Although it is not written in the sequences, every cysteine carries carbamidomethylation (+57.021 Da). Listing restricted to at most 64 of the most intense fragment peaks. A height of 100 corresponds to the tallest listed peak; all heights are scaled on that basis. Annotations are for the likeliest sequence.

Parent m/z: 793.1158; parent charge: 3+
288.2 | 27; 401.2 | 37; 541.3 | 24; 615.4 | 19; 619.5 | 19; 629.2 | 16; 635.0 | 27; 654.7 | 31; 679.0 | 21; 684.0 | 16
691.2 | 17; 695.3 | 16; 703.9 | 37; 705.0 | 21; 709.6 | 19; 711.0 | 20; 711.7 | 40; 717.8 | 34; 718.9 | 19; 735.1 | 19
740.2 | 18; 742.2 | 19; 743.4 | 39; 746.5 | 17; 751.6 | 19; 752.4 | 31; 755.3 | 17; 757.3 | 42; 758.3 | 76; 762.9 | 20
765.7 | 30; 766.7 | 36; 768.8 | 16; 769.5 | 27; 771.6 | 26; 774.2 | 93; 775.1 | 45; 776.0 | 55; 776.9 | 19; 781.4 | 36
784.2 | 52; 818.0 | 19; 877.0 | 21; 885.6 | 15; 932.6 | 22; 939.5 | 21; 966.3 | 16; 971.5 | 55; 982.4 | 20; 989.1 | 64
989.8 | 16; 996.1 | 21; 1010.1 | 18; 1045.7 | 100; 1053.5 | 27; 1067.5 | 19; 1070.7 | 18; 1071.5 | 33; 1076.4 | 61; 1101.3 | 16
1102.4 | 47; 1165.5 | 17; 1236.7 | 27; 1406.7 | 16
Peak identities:
m/z 288.2: y2
m/z 401.2: y3
m/z 615.4: y5
m/z 743.4: y6
m/z 971.5: y8
m/z 1070.7: y9
m/z 1076.4: y21^2+
m/z 1165.5: b12
m/z 1236.7: b13
m/z 654.7: b14^2+
m/z 1406.7: b15
m/z 703.9: b15^2+
m/z 818.0: b17^2+
m/z 939.5: b19^2+
m/z 989.1: b20^2+
m/z 1045.7: b21^2+
m/z 1102.4: b22^2+
m/z 1053.5: y9-17
m/z 877.0: y17-18^2+
m/z 752.4: b16-18^2+
Call: LLPVLAETEAAGAAVDLQDVLLR
ID confidence: very high
Precursor mass error: -0.4 ppm; Intensity explained: 37%; Neutral mass: 2376.326 Da; Order not shown by the fragments: P3-G12, D16-L17

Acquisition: Proteolytic enzyme: trypsin. The experiment used CID for fragmentation. Fragment masses are of low resolution, good to about 0.5 m/z.